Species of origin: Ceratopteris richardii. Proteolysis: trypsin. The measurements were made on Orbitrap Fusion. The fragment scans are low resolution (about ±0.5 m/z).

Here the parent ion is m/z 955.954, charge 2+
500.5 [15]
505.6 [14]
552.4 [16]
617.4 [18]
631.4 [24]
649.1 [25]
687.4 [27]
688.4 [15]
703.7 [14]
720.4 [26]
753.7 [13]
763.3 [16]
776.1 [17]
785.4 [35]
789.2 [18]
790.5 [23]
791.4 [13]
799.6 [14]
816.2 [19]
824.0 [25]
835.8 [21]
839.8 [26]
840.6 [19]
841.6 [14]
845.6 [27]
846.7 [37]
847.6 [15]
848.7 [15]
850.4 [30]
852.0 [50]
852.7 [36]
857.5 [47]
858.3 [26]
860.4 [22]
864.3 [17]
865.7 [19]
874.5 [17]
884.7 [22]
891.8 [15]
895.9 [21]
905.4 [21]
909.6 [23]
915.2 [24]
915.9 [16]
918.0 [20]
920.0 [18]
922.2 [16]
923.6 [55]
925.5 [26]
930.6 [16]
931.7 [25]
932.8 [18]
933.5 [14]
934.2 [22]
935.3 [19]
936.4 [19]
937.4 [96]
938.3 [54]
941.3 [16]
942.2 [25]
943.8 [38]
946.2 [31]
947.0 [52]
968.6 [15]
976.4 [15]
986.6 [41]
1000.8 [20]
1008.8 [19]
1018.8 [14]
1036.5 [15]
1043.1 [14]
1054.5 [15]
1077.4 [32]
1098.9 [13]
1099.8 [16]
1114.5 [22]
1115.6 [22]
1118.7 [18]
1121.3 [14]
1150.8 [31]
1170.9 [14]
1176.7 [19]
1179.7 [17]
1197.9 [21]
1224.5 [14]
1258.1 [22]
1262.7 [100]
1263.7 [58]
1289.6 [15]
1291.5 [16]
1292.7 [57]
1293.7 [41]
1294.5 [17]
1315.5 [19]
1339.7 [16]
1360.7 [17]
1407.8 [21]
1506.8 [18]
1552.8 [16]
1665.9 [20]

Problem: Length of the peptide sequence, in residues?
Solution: It contains 17 residues.

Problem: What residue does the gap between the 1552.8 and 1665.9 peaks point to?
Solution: Subtraction gives 113.1, which matches the residue mass of leucine or isoleucine (L/I) (113.1).

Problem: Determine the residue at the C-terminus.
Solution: Arginine, symbol R.

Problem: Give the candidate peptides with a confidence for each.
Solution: ASMDMIFEEGLDNVIAR
Chance of being right: 0.99
Other contenders: none

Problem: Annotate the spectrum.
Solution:
1262.7	y11
1263.7	y11 isotope
947.0	precursor-H2O(2+)
857.5	y8
986.6	y9
687.4	y6
925.5	b8
858.3	y8 isotope
631.4	b6-H2O
1115.6	y10
1665.9	b15
1506.8	y13
1552.8	b14
1339.7	b12
1036.5	b9-H2O
688.4	y6 isotope
1054.5	b9
1224.5	b11

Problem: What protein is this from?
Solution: alanine--glyoxylate transaminase (KP509_09G093100, A0A8T2U6I7), residues 261 to 277.